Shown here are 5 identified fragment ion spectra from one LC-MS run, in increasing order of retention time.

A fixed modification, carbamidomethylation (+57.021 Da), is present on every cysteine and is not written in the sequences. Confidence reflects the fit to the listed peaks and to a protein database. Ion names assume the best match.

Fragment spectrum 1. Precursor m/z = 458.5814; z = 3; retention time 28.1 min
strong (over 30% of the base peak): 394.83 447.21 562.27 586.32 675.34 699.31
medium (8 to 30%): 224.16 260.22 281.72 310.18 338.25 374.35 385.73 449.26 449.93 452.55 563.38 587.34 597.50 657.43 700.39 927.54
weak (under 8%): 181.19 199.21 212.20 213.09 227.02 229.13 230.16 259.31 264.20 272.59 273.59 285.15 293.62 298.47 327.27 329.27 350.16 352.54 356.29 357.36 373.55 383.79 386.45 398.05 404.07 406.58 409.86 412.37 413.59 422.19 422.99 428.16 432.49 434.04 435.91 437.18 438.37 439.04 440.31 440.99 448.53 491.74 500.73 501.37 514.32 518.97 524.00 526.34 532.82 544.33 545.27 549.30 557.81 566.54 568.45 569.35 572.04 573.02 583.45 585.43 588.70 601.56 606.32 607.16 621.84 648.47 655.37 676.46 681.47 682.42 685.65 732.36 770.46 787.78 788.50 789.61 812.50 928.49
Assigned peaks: 181.19 [y1], 310.18 [y2], 447.21 [y3], 224.16 [y3^2], 562.27 [y4], 281.72 [y4^2], 675.34 [y5], 338.25 [y5^2], 788.50 [y6], 394.83 [y6^2], 500.73 [y8^2], 557.81 [y9^2], 606.32 [y10^2], 260.22 [b2], 374.35 [b3], 586.32 [b5], 293.62 [b5^2], 699.31 [b6], 350.16 [b6^2], 812.50 [b7], 927.54 [b8], 532.82 [b9^2], 544.33 [y4-H2O], 385.73 [y6-H2O^2], 597.50 [b10^2 or y10-H2O^2], 545.27 [y4-H2O iso1], 563.38 [y4 iso1], 587.34 [b5 iso1], 676.46 [y5 iso1], 700.39 [b6 iso1], 789.61 [y6 iso1], 928.49 [b8 iso1]
Sequences that fit:
* R[Label:13C(6)]PNPDILDHER[Label:13C(6)] - 99%
PTMs: a heavy SILAC label on R1 and a heavy SILAC label on R11; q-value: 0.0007; From protein: Serine/arginine repetitive matrix protein 2 (Srrm2, Q8BTI8); Taxon: Mus musculus; Observed mass: 1372.722 Da; Order taken from the database: P4-D5

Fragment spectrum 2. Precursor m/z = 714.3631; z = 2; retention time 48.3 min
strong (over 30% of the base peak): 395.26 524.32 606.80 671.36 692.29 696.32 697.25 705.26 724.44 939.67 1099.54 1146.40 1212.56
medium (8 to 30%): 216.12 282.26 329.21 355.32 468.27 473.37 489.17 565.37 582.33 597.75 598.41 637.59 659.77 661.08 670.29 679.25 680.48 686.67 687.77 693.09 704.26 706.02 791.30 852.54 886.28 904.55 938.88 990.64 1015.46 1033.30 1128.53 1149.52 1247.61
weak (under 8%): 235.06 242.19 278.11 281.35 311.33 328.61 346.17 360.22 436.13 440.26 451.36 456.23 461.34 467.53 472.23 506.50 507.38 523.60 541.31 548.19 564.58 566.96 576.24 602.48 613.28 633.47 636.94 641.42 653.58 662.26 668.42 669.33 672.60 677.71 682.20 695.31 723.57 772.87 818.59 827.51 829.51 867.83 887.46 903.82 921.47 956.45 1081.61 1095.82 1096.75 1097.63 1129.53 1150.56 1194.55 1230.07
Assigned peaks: 282.26 [y2], 395.26 [y3], 524.32 [y4], 637.59 [y5], 724.44 [y6], 852.54 [y7], 939.67 [y8], 1099.54 [y9], 1212.56 [y10], 606.80 [y10^2], 216.12 [b2], 329.21 [b3], 489.17 [b4], 576.24 [b5], 704.26 [b6], 791.30 [b7], 904.55 [b8], 1033.30 [b9], 1146.40 [b10], 1247.61 [b11], 921.47 [y8-H2O], 1081.61 [y9-H2O], 1194.55 [y10-H2O], 472.23 [b4-NH3], 886.28 [b8-H2O], 1015.46 [b9-H2O], 1128.53 [b10-H2O], 548.19 [a5], 705.26 [prec-H2O^2]
Sequences that fit:
* SQLCSQSLEITR[Label:13C(6)] - 99%
PTMs: a heavy SILAC label on R12; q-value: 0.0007; From protein: General vesicular transport factor p115 (Uso1, Q9Z1Z0); Taxon: Mus musculus; Observed mass: 1426.712 Da; Order taken from the database: S1-Q2

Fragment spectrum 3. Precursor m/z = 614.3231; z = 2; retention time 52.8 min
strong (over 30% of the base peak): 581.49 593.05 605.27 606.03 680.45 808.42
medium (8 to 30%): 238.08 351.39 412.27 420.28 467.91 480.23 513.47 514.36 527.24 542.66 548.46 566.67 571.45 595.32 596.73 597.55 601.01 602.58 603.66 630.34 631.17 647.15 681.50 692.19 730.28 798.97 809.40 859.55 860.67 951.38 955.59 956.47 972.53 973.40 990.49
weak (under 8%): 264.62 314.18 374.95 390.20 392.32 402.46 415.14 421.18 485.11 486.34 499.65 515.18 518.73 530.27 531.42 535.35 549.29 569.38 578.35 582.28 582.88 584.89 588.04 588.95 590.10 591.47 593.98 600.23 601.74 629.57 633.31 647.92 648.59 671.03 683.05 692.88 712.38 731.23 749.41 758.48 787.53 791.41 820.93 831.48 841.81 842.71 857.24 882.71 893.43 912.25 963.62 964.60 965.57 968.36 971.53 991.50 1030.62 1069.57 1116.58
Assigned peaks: 238.08 [y2], 351.39 [y3], 480.23 [y4], 581.49 [y5], 680.45 [y6], 808.42 [y7], 955.59 [y8], 1069.57 [y9], 420.28 [b4], 548.46 [b5], 990.49 [b9], 530.27 [b5-H2O], 630.34 [b6-NH3], 730.28 [b7-H2O], 859.55 [b8-H2O], 972.53 [b9-H2O], 973.40 [b9-NH3], 1030.62 [b10-NH3], 392.32 [a4], 605.27 [prec-H2O^2], 421.18 [b4 iso1], 549.29 [b5 iso1], 681.50 [y6 iso1], 809.40 [y7 iso1], 860.67 [b8-H2O iso1], 956.47 [y8 iso1], 991.50 [b9 iso1]
Sequences that fit:
* TGNFQVTELGR[Label:13C(6)] - 99%
PTMs: a heavy SILAC label on R11; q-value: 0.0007; From protein: U5 small nuclear ribonucleoprotein 200 kDa helicase (Snrnp200, Q6P4T2); Taxon: Mus musculus; Observed mass: 1226.632 Da; Order taken from the database: T1-G2, G10-R11

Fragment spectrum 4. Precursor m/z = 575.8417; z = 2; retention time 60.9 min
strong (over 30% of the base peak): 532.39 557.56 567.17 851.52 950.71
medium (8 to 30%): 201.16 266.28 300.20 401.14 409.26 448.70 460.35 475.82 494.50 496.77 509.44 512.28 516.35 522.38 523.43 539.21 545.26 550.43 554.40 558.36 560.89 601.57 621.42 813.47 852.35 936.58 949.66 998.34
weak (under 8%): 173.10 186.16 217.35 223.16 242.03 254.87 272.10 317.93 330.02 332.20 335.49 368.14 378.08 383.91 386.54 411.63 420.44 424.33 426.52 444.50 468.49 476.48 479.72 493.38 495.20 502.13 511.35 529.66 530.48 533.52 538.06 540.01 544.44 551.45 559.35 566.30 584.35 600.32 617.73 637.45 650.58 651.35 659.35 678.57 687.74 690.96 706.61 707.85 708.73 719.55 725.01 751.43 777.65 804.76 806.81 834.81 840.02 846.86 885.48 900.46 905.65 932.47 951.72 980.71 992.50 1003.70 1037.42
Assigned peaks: 266.28 [y2], 493.38 [y4], 550.43 [y5], 621.42 [y6], 851.52 [y8], 950.71 [y9], 475.82 [y9^2], 201.16 [b2], 300.20 [b3], 401.14 [b4], 885.48 [b9], 516.35 [y10-H2O^2], 512.28 [b5-H2O], 173.10 [a2], 567.17 [prec-H2O^2], 551.45 [y5 iso1], 852.35 [y8 iso1], 951.72 [y9 iso1]
Sequences that fit:
* TVVTEAGNLLK[Label:13C(6)] - 99%
PTMs: a heavy SILAC label on K11; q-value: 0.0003; From protein: Prosaposin (Psap, Q61207); Taxon: Mus musculus; Observed mass: 1149.669 Da; Order taken from the database: T1-V2, N8-L9, L10-K11

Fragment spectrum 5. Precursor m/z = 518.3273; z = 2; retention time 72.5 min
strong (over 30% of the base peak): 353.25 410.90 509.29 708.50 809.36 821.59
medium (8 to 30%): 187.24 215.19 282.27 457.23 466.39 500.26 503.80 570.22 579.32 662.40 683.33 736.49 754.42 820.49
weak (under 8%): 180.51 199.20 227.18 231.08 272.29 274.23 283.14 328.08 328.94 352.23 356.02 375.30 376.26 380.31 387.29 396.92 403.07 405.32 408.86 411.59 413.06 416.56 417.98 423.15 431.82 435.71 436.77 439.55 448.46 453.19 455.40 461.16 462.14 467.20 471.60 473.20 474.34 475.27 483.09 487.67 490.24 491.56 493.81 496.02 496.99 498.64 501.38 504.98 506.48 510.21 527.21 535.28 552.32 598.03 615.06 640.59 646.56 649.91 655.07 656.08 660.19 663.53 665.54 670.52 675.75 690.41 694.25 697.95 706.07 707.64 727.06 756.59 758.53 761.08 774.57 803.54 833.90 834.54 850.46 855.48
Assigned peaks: 282.27 [y2], 353.25 [y3], 466.39 [y4], 579.32 [y5], 708.50 [y6], 821.59 [y7], 215.19 [b2], 457.23 [b4], 570.22 [b5], 683.33 [b6], 754.42 [b7], 855.48 [b8], 803.54 [y7-H2O], 552.32 [b5-H2O], 736.49 [b7-H2O], 187.24 [a2], 509.29 [prec-H2O^2], 467.20 [y4 iso1]
Sequences that fit:
* TLIEILATR[Label:13C(6)] - 99%
PTMs: a heavy SILAC label on R9; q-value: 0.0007; Observed mass: 1034.640 Da; Order taken from the database: T1-L2

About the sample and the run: The sample under study is from Mus musculus. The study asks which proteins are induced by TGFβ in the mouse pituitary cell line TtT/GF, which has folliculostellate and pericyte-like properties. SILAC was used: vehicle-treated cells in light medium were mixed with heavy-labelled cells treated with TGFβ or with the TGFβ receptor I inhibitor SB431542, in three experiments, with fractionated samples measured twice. Experimental condition: strain: TtT/GF; material: cultured cells; silac mix: vehicle (light) and TGFβ (heavy); fraction: fraction 9. Peptides were generated by digestion with trypsin. Spectra were acquired on LTQ Orbitrap. Fragment tolerance: 0.5 m/z.